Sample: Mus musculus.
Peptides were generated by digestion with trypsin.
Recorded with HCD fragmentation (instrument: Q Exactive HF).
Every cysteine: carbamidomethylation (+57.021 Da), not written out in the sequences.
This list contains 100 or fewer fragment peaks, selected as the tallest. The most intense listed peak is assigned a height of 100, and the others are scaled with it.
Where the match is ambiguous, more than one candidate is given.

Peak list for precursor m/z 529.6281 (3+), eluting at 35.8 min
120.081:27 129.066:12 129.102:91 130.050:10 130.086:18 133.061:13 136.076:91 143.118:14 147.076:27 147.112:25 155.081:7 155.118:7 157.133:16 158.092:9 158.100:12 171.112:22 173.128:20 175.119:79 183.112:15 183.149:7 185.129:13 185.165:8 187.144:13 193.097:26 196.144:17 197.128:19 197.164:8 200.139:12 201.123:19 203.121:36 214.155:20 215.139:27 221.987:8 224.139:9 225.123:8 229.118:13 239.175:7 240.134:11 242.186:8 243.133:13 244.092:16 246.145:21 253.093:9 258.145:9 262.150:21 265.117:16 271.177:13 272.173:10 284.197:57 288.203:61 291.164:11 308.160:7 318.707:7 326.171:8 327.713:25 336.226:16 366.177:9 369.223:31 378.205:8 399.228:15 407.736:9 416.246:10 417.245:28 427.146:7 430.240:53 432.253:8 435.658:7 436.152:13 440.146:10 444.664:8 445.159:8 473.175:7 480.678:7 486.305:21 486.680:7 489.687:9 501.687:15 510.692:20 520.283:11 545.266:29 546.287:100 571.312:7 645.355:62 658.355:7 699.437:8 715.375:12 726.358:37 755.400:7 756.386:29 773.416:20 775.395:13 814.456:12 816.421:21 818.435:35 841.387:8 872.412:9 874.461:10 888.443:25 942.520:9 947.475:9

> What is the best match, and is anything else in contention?
KIKETVDQVEELR (very strong, 99%)

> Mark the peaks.
175.119 → y1
288.203 → y2
417.245 → y3
546.287 → y4
645.355 → y5
773.416 → y6
888.443 → y7
242.186 → b2
699.437 → b6
407.736 → b7(2+)
942.520 → b8
158.092 → y1-17
271.177 → y2-17
755.400 → y6-18
756.386 → y6-17
378.205 → y6-18(2+)

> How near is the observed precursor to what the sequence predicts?
The calculated value is m/z 529.6298, and the resulting error is -3.2 ppm.

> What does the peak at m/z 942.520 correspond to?
m/z 942.520 corresponds to b8, i.e. the first 8 residues (KIKETVDQ), charge 1+.